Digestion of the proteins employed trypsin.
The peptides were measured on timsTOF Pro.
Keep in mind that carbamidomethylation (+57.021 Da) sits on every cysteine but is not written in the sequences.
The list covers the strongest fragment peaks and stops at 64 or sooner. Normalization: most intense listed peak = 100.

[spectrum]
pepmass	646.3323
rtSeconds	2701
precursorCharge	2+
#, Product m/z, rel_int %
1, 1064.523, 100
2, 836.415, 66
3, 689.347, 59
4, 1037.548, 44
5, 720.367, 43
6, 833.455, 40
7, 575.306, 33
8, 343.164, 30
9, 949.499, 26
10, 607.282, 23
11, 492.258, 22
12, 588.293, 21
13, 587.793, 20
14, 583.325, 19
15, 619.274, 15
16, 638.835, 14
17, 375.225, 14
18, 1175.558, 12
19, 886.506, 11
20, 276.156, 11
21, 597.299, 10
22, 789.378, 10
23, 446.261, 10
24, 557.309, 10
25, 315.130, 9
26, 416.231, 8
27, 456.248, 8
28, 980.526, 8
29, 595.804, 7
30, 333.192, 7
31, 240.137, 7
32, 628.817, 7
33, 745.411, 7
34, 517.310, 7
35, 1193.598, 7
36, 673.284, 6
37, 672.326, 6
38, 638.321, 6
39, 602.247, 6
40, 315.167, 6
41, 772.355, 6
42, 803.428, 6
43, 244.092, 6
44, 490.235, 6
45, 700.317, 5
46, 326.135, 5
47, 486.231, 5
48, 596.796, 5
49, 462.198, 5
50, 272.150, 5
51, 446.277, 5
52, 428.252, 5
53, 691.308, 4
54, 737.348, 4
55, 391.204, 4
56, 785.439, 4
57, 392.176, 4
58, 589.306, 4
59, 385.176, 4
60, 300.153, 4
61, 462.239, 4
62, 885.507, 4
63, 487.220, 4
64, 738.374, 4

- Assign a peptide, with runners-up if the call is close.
  VQDLFNEAVEK, probability 0.99

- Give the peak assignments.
  244.09: internal QD, 276.16: y2, 300.15: internal EAV, 315.13: internal NEA, 315.17: a3, 326.14: b3-17, 343.16: b3, 375.23: y3, 428.25: y4-18, 446.26: y4, 456.25: b4, 462.20: internal FNEA, 575.31: y5, 587.79: y10-18^2, 588.29: y10-18^2 iso1, 596.80: y10^2, 672.33: y6-17, 689.35: y6, 836.42: y7, 949.50: y8, 1064.52: y9, 1175.56: y10-17

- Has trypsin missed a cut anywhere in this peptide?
  None were missed.